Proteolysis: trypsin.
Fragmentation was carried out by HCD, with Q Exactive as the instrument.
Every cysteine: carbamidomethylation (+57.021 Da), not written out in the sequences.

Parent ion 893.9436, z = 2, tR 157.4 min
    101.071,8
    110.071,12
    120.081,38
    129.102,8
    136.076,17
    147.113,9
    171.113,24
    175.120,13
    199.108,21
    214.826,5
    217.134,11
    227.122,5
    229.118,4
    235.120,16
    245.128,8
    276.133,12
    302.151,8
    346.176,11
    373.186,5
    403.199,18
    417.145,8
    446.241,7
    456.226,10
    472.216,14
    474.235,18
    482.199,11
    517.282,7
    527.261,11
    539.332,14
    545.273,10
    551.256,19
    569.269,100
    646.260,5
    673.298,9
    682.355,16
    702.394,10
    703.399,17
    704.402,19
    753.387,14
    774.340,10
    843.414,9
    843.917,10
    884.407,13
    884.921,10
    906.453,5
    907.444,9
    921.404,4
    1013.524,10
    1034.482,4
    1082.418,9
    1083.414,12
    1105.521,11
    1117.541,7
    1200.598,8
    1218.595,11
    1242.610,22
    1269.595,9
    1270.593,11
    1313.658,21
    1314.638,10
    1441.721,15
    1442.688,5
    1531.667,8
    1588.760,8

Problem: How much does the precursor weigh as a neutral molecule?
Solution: A neutral mass of 1785.873 Da follows from (m/z − 1.00728) × 2.

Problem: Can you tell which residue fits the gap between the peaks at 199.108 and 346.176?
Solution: The spacing of 147.068 matches phenylalanine (F), whose residue mass is 147.068.

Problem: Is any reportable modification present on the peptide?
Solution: No modifications to list.

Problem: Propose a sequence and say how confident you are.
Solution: TPFGAAGGDFLALPHGSTA
Certainty: very high, 99%
Other contenders: -

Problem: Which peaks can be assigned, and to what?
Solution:
  110.071 imm(H)
  120.081 imm(F)
  171.113 a2
  199.108 b2
  217.134 int. PF-CO
  235.120 int. PH
  245.128 int. PF
  276.133 int. FGA
  302.151 int. PFG
  346.176 b3
  373.186 int. PFGA
  403.199 b4
  446.241 a5
  456.226 b5-H2O
  472.216 y5
  474.235 b5
  527.261 b6-H2O
  545.273 b6
  551.256 y6-H2O
  569.269 y6
  682.355 y7
  753.387 y8
  774.340 b9
  843.414 y18 2+
  843.917 y18 2+ iso1
  884.921 prec-H2O 2+
  921.404 b10
  1013.524 y10
  1034.482 b11
  1105.521 b12
  1200.598 b13-H2O
  1218.595 b13
  1242.610 y13
  1313.658 y14
  1441.721 y16
  1588.760 y17

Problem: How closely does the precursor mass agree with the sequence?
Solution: By calculation the m/z is 893.9416, which means an error of +2.3 ppm.